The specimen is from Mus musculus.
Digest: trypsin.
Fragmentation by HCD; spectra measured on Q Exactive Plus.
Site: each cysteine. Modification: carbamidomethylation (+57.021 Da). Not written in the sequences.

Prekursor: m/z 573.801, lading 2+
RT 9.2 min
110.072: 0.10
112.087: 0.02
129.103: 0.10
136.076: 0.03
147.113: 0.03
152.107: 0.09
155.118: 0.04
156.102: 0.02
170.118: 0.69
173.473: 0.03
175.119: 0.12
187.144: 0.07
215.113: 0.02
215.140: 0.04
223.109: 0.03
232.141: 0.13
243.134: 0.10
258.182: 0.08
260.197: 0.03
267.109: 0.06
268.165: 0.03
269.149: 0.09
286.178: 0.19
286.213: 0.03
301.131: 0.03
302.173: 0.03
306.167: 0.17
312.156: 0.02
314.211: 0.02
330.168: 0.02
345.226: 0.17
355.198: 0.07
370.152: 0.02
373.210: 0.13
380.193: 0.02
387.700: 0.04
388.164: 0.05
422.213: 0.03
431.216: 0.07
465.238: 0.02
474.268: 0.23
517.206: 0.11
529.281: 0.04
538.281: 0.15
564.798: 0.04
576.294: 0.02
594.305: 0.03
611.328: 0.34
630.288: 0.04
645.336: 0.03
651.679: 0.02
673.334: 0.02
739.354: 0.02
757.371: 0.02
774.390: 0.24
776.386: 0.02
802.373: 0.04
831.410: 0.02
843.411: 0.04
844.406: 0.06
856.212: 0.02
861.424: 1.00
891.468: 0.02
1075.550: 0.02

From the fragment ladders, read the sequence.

For the precursor at m/z 573.801 in charge state 2+, the neutral mass is 1145.587 Da.

y ladder as read from the C-terminus, with water plus a proton (19.018) as the base:
y1 175.119: +156.101 = R
y2 232.141: +57.022 = G
y3 345.226: +113.085 = L/I
y4 474.268: +129.042 = E
y5 611.328: +137.060 = H
y6 774.390: +163.062 = Y
y7 861.424: +87.034 = S
y? 1075.550: +214.126 = perhaps L/I + T (order unknown)
From the final y ion to the full peptide (MH+): 71.04 = A

b series, reading in from the N-terminus, initial value a proton (1.007):
b? 286.178: +285.171 = residues not identified by this step
b? 373.210: +87.032 = S
b? 673.334: +300.124 = perhaps H + Y, or N + W (order unknown)
b? 802.373: +129.039 = E
Delta (MH+ - H2O - last b): 326.21 = residues not identified by this step

So far the sequence reads A(214.126 Da)SYHELGR, with masses in place of the unread parts. L stands for leucine or isoleucine, which have the same mass.

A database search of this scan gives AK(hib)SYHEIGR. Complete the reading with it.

214.126: K(hib), 214.132 by calculation
The whole peptide comes to 1145.583 Da, against 1145.587 measured.

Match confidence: probable
Peak assignments: {"y1 +R": 175.119, "y2 +G": 232.141, "y3 +I": 345.226, "y4 +E": 474.268, "y5 +H": 611.328, "y5²⁺": 306.167, "y6 +Y": 774.390, "y6²⁺": 387.700, "y7 +S": 861.424, "y7²⁺": 431.216, "y8 +K(hib)": 1075.550, "y8²⁺": 538.281, "b2 +AK(hib)": 286.178, "b3 +S": 373.210, "b5 +YH": 673.334, "b6 +E": 802.373, "y2-NH3": 215.113, "y5-NH3": 594.305, "y6-NH3": 757.371, "y7-H2O": 843.411, "y7-NH3": 844.406, "y7-H2O²⁺": 422.213, "y8-H2O²⁺": 529.281, "b2-H2O": 268.165, "b2-NH3": 269.149, "b3-H2O": 355.198, "a2": 258.182, "a5": 645.336, "parent-H2O²⁺": 564.798, "internal-EI-CO": 215.140, "internal-EI": 243.134, "internal-HE": 267.109, "internal-YH": 301.131, "internal-K(hib)S": 302.173, "internal-SYH-H2O": 370.152, "internal-HEI": 380.193, "internal-SYH": 388.164, "internal-K(hib)SY": 465.238, "internal-SYHE": 517.206, "immonium H": 110.072, "immonium R-NH3": 112.087, "immonium Y": 136.076}